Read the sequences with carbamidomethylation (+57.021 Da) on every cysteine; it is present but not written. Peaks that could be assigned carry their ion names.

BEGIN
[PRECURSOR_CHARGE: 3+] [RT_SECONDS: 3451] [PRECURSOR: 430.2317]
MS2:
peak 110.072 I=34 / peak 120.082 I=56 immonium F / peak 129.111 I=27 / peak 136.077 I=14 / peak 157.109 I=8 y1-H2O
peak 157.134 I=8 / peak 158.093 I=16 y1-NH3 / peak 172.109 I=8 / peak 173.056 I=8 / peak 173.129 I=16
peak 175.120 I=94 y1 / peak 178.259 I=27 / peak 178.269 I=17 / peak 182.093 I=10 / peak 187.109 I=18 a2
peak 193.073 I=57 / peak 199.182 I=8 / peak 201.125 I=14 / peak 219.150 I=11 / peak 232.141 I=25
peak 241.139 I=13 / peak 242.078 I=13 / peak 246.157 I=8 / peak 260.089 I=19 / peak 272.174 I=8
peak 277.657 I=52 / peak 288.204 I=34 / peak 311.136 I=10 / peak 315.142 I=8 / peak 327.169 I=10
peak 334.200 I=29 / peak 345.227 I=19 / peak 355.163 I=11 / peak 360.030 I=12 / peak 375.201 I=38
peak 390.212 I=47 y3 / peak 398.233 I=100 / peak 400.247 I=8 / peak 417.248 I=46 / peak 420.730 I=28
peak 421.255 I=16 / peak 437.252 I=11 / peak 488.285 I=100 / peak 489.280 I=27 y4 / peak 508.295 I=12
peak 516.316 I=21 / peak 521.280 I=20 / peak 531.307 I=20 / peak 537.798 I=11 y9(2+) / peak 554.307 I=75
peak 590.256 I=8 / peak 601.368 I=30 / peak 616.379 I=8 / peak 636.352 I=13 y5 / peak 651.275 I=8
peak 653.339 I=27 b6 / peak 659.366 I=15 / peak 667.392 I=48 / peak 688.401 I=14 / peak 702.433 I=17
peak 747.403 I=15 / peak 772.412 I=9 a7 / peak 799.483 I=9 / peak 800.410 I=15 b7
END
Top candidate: DVRPGQFVSQR (very high, 99%)
PTMs: none; Molecular formula: C55H89N19O17; Theoretical neutral mass: 1287.6684 Da; Mass error: +3.8 ppm; Bond coverage: 5 of 10; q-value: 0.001; From protein: Probable transcriptional regulator protein, GntR family (RHE_PF00095, Q2JZJ8); Residues: 26-36; Protein's organism: Rhizobium etli; Measured neutral mass: 1287.673 Da
Probably mixed in: DGSILAER (2+, m/z 430.73): b2 173.056, b3 260.089, y3 375.201, y4 488.285, y5 601.368, y6 688.401

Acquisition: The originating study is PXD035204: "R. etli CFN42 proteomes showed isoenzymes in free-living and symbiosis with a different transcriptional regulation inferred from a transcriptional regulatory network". Taxon: Rhizobium etli CFN 42. Sample details: strain: CFN42; material: bacteroids from root nodules; setting: symbiosis with Phaseolus vulgaris; time: 18 days post-inoculation. Cleavage enzyme: trypsin. Precursors were fragmented using HCD; instrument: LTQ.